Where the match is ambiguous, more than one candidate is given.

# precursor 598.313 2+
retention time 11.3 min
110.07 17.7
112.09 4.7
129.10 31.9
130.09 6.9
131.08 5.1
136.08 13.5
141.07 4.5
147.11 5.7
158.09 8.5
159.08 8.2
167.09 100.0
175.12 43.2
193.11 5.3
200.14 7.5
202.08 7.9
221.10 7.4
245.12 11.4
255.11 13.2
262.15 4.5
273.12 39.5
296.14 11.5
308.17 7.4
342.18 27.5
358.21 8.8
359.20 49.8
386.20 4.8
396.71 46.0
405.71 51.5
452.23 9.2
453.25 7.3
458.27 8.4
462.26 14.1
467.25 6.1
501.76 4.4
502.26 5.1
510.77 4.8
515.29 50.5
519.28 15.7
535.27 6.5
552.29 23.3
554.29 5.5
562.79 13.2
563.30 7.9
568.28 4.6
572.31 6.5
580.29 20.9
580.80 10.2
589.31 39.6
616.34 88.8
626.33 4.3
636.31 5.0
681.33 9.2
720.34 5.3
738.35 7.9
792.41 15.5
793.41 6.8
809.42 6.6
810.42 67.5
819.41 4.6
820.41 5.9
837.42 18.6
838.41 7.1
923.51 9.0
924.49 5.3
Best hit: ASNLH(+57.02)TGVPSR
Confidence: fairly high, 90%
Mods: carbamidomethylation on H5
Chemical formula: C49H82N18O17
Explained intensity: 75%
Cleavages seen: 10 of 10
Precursor neutral mass: 1194.611 Da
Fragment assignments:
H immonium 110.07
R-NH3 immonium 112.09
a2+ 131.08
b2-H2O+ 141.07
y1-NH3+ 158.09
b2+ 159.08
y1+ 175.12
SN internal 202.08
a3+ 245.12
b3-H2O+ 255.11
y2+ 262.15
b3+ 273.12
H(+57.02)T internal 296.14
LH(+57.02) internal 308.17
y3-NH3+ 342.18
a4+ 358.21
y3+ 359.20
b4+ 386.20
y7-H2O++ 396.71
y7++ 405.71
H(+57.02)TGV internal 452.23
y8-H2O++ 453.25
y4+ 458.27
y8++ 462.26
b10-H2O++ 502.26
y9-NH3++ 510.77
y5+ 515.29
y9++ 519.28
a5+ 552.29
y10++ 562.79
b5+ 580.29
prec-H2O++ 589.31
y6+ 616.34
b6+ 681.33
b7-H2O+ 720.34
b7+ 738.35
y7-H2O+ 792.41
y7+ 810.42
b8-H2O+ 819.41
b8+ 837.42
y8+ 923.51

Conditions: Proteolytic enzyme: trypsin. Setup: Q Exactive HF, HCD.